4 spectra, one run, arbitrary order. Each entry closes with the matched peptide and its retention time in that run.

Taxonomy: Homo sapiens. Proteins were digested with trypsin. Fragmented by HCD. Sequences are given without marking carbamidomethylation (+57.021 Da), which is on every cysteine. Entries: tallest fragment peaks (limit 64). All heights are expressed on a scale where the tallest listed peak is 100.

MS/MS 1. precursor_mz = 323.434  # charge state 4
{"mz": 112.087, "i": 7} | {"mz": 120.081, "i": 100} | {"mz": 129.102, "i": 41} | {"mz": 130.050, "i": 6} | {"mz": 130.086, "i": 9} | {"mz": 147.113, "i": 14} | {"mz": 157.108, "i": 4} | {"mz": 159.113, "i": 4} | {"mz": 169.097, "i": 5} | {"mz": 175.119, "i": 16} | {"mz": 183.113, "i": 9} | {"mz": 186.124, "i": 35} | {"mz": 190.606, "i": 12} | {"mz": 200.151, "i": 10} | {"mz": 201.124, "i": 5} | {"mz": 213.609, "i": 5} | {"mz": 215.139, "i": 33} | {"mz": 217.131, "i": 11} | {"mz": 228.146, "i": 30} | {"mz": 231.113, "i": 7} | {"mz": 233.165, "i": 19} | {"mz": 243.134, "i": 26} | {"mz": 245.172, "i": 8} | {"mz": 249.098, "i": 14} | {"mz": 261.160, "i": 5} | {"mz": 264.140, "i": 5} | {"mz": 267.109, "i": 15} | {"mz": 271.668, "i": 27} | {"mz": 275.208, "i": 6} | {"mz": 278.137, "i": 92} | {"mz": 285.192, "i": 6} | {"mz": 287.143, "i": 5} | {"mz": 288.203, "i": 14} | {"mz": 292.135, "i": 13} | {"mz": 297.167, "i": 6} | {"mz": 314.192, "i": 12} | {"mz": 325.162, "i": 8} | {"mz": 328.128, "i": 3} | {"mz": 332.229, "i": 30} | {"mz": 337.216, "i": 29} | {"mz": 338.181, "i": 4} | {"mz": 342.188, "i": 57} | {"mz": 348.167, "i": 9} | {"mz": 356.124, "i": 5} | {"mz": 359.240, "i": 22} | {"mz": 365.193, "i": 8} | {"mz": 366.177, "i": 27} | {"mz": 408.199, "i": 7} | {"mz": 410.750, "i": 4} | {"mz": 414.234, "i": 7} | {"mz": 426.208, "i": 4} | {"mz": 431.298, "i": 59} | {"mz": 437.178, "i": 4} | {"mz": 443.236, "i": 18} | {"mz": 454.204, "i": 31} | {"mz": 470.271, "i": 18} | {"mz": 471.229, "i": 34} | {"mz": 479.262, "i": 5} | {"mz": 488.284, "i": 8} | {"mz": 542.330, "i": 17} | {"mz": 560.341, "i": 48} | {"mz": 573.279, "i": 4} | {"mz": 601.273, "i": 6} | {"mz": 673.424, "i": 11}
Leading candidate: RANEFLEVGKK
Confidence: 99%
Peak labels: 112.087 -> immonium R-NH3, 120.081 -> immonium F, 129.102 -> y1-H2O, 130.086 -> y1-NH3, 147.113 -> y1, 186.124 -> int(GK), 200.151 -> a2, 215.139 -> int(LE-CO), 228.146 -> b2, 233.165 -> int(FL-CO), 243.134 -> int(LE), 261.160 -> int(FL), 271.668 -> y5-H2O 2+, 275.208 -> y2, 285.192 -> int(VGK), 314.192 -> a3, 325.162 -> b3-NH3, 332.229 -> y3, 337.216 -> y6 2+, 342.188 -> b3, 410.750 -> y7 2+, 414.234 -> int(EVGK), 431.298 -> y4, 443.236 -> a4, 454.204 -> b4-NH3, 471.229 -> b4, 542.330 -> y5-H2O, 560.341 -> y5, 601.273 -> b5-NH3, 673.424 -> y6
Retention time: 33.8 min

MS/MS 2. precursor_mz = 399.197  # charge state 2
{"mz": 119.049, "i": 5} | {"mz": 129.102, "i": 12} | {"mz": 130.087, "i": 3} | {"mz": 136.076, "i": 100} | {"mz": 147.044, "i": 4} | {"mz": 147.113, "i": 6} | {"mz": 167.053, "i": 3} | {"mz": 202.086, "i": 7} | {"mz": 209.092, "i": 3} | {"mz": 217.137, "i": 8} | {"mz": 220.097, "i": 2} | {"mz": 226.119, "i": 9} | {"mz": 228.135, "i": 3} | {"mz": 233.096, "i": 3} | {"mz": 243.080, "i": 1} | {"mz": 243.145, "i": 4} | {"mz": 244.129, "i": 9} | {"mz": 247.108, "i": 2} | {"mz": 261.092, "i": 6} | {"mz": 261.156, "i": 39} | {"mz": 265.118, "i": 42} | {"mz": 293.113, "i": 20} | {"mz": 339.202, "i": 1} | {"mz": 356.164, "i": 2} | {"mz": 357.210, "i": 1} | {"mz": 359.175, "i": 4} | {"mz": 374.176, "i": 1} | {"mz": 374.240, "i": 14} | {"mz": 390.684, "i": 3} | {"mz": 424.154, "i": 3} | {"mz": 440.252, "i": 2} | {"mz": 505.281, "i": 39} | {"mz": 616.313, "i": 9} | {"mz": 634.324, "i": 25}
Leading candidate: YEMINK
Confidence: 99%
Peak labels: 129.102 -> y1-H2O, 130.087 -> y1-NH3, 136.076 -> immonium Y, 147.113 -> y1, 228.135 -> int(IN), 233.096 -> int(EM-CO), 243.080 -> int(EM-H2O), 243.145 -> y2-H2O, 244.129 -> y2-NH3, 261.092 -> int(EM), 261.156 -> y2, 265.118 -> a2, 293.113 -> b2, 356.164 -> int(EMI-H2O), 357.210 -> y3-NH3, 359.175 -> int(MIN), 374.176 -> int(EMI), 374.240 -> y3, 390.684 -> prec-NH3 2+, 424.154 -> b3, 505.281 -> y4, 616.313 -> y5-H2O, 634.324 -> y5
Retention time: 30.9 min

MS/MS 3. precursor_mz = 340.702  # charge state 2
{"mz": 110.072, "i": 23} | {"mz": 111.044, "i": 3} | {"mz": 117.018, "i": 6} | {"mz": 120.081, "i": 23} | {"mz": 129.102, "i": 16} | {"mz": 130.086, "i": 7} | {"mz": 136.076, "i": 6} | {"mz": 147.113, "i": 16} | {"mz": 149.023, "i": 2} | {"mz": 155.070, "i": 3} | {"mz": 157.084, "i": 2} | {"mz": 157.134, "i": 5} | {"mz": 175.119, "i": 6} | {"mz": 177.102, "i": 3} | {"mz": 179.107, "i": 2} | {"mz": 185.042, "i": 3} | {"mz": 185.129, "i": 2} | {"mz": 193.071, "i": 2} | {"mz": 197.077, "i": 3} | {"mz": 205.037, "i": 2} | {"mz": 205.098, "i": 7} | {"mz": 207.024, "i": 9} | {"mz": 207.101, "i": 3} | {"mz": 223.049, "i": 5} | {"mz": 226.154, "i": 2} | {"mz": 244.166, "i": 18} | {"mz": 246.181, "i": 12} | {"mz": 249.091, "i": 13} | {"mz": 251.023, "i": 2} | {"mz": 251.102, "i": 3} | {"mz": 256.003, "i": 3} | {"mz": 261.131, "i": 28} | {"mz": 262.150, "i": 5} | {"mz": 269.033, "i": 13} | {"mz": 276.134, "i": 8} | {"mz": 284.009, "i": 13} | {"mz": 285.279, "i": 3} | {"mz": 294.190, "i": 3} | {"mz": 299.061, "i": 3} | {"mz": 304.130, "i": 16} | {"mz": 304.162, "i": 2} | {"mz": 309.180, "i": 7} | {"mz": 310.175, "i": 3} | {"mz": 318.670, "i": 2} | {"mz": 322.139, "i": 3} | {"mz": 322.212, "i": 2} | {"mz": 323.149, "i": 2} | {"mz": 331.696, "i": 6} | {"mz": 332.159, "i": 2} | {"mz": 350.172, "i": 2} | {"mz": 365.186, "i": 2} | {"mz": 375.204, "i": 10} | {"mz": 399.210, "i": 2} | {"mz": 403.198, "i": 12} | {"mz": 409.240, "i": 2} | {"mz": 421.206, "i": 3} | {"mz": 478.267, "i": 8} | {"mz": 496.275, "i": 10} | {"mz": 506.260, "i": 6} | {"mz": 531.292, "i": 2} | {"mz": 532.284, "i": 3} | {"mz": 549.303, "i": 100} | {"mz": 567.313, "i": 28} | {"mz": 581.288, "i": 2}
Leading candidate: LASYVK
Confidence: 98%
Peak labels: 129.102 -> y1-H2O, 130.086 -> y1-NH3, 136.076 -> immonium Y, 147.113 -> y1, 157.134 -> a2, 185.129 -> b2, 244.166 -> a3, 246.181 -> y2, 251.102 -> int(SY), 304.130 -> int(ASY-H2O), 322.139 -> int(ASY), 331.696 -> prec-H2O 2+, 332.159 -> int(SYV-H2O), 350.172 -> int(SYV), 409.240 -> y3, 421.206 -> int(ASYV), 478.267 -> y4-H2O, 496.275 -> y4, 549.303 -> y5-H2O, 567.313 -> y5
Retention time: 24.9 min

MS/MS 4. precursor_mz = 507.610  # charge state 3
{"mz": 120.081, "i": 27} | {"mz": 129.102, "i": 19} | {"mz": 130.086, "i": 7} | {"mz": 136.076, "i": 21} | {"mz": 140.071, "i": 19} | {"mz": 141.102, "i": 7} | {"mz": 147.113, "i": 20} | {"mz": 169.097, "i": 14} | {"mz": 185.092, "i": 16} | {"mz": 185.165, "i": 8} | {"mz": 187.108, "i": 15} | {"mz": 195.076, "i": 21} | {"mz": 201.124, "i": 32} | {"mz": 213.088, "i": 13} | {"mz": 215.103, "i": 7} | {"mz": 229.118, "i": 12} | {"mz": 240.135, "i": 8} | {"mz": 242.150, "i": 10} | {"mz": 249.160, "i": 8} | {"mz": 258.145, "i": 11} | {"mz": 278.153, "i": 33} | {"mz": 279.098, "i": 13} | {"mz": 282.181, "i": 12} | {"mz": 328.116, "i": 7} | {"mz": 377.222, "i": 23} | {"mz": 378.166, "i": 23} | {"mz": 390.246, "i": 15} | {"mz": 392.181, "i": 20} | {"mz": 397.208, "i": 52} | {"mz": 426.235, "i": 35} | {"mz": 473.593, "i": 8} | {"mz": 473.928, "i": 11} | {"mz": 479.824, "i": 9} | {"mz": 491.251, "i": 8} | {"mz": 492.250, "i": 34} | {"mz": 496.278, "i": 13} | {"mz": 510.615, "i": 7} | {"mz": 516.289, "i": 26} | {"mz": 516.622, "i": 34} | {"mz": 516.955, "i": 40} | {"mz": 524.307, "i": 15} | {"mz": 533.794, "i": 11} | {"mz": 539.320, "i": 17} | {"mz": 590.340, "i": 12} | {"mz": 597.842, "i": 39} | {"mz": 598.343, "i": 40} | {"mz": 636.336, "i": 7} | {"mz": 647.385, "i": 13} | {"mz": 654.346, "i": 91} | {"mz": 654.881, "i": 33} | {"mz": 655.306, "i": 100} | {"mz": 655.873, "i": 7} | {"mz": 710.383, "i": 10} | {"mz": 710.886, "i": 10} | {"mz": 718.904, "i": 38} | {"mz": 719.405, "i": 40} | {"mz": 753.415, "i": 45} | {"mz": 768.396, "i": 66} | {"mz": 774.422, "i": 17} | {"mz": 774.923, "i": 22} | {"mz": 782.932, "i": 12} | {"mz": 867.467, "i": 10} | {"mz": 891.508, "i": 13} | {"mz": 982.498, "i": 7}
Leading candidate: KQ(+0.98)PALDVLYDVMK
Confidence: 90%
Peak labels: 129.102 -> y1-H2O, 130.086 -> y1-NH3, 136.076 -> immonium Y, 147.113 -> y1, 169.097 -> b3-H2O 2+, 240.135 -> b2-H2O, 258.145 -> b2, 278.153 -> y2, 282.181 -> int(PAL), 377.222 -> y3, 378.166 -> int(YDV), 392.181 -> int(LYD), 397.208 -> int(PALD), 426.235 -> b4, 491.251 -> int(DVLY), 492.250 -> y4, 496.278 -> int(PALDV), 539.320 -> b5, 636.336 -> b6-H2O, 654.346 -> b6, 753.415 -> b7, 768.396 -> y6, 867.467 -> y7, 982.498 -> y8
Retention time: 59.1 min